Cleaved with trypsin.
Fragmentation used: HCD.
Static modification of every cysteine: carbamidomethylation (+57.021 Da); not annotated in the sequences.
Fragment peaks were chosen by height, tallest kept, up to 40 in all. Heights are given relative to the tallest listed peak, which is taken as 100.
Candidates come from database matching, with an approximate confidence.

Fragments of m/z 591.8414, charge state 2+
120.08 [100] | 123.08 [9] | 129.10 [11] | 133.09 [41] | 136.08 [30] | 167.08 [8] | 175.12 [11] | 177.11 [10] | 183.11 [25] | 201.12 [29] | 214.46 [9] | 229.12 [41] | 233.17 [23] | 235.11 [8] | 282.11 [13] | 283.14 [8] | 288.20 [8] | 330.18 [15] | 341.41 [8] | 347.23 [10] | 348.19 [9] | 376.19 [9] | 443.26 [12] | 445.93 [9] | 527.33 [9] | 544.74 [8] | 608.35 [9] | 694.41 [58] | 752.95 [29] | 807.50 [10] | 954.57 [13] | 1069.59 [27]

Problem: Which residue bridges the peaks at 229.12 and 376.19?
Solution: The residue matching the gap of 147.07 is phenylalanine (F), residue mass 147.07.

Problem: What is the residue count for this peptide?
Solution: The peptide is 10 residues long.

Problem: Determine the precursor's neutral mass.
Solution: By the relation M = (m/z − 1.00728) × 2, M is 1181.668 Da.

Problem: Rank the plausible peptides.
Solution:
- IDFIFSLLSK	99%

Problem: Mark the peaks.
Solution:
| m/z | ion |
|---|---|
| 120.08 | immonium F |
| 129.10 | y1-H2O |
| 201.12 | a2 |
| 229.12 | b2 |
| 235.11 | internal FS |
| 347.23 | y3 |
| 348.19 | a3 |
| 376.19 | b3 |
| 694.41 | y6 |
| 807.50 | y7 |
| 954.57 | y8 |
| 1069.59 | y9 |

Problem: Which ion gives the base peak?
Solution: You are looking at immonium F at m/z 120.08, which corresponds to the immonium ion of phenylalanine.

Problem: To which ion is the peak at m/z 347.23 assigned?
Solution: The signal at m/z 347.23 corresponds to y3, namely the last 3 residues (LSK), charge 1+.